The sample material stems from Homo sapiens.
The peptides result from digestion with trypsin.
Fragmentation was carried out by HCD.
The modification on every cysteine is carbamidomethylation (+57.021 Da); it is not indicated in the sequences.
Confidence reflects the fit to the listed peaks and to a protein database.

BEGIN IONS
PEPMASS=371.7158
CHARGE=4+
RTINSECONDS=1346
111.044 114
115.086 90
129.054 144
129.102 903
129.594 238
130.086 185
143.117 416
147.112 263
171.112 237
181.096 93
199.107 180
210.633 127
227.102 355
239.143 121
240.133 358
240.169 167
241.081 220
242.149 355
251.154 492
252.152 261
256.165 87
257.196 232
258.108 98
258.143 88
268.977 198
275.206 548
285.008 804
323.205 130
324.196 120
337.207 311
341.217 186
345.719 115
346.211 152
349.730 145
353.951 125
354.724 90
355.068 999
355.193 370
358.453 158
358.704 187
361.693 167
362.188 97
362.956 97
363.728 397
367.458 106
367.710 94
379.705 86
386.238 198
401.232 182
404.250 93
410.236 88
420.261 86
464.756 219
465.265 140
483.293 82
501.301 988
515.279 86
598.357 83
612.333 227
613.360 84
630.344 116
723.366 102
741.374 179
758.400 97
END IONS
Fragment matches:
| m/z | ion |
|---|---|
| 147.112 | y1 +K |
| 275.206 | y2 +K |
| 404.250 | y3 +E |
| 501.301 | y4 +P |
| 251.154 | y4 2+ |
| 630.344 | y5 +E |
| 758.400 | y6 +Q |
| 379.705 | y6 2+ |
| 464.756 | y8 2+ +GL |
| 515.279 | y9 2+ +T |
| 257.196 | b2 +KK |
| 129.102 | b2 2+ |
| 613.360 | b6 |
| 363.728 | b7 2+ +L |
| 130.086 | y1-NH3 |
| 129.594 | y2-NH3 2+ |
| 386.238 | y3-H2O |
| 483.293 | y4-H2O |
| 242.149 | y4-H2O 2+ |
| 612.333 | y5-H2O |
| 741.374 | y6-NH3 |
| 240.169 | b2-NH3 |
| 354.724 | b7-H2O 2+ |
| 367.458 | parent-NH3 4+ |
| 143.117 | int(GL-CO) |
| 171.112 | int(GL) |
| 181.096 | int(PT-H2O) |
| 199.107 | int(PT) |
| 227.102 | int(EP) |
| 240.133 | int(EK-H2O) |
| 258.108 | int(QE) |
| 258.143 | int(EK) |
| 367.710 | parent-NH3 4+ isotope |
Peptide: KKPTTGLQEPEKK (99%)
Modifications: none
Elemental formula: C65H114N18O21
Monoisotopic mass: 1482.8406 Da
Explained intensity: 57%
Cleavages seen: 10 of 12
Species: Homo sapiens